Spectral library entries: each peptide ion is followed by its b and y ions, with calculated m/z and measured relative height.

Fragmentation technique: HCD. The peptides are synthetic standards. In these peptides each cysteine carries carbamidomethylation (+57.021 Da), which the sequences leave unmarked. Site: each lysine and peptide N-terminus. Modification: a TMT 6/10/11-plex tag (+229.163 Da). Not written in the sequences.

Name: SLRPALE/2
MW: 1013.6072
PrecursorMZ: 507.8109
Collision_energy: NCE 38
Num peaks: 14
148.0604 71 y1
261.1445 100 y2
317.2022 50 b1
332.1816 7 y3
342.2237 11 b4^2
377.7423 82 b5^2
429.2344 79 y4
430.2863 71 b2
434.2843 86 b6^2
585.3355 11 y5
586.3874 29 b3
683.4402 7 b4
698.4196 29 y6
754.4773 11 b5

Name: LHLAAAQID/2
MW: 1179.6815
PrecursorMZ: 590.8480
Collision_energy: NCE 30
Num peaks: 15
134.0448 4 y1
247.1288 14 y2
332.7208 26 b4^2
343.2543 2 b1
368.2394 66 b5^2
375.1874 3 y3
403.7579 53 b6^2
467.7872 100 b7^2
480.3132 11 b2
524.3292 9 b8^2
593.3973 10 b3
664.4344 17 b4
735.4715 16 b5
806.5086 29 b6
934.5671 21 b7

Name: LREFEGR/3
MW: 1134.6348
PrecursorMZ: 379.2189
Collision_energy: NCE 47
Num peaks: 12
175.1190 67 y1
181.0951 1 y3^2
232.1404 100 y2
250.1813 21 b2^2
314.7026 12 b3^2
343.2543 45 b1
361.1830 32 y3
397.2012 3 y6^2
452.7581 1 b5^2
499.3554 2 b2
508.2514 21 y4
637.2940 14 y5

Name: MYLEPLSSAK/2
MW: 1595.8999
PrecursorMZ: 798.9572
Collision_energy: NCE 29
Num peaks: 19
361.2107 36 b1
376.2757 17 y1
416.2605 1 y6^2
447.3128 9 y2
524.2740 31 b2
534.3448 12 y3
621.3769 16 y4
637.3581 30 b3
734.4610 5 y5
766.4007 85 b4
831.5137 100 y6
863.4534 3 b5
960.5563 18 y7
976.5375 6 b6
1063.5696 3 b7
1073.6404 12 y8
1150.6016 2 b8
1221.6387 2 b9
1236.7037 16 y9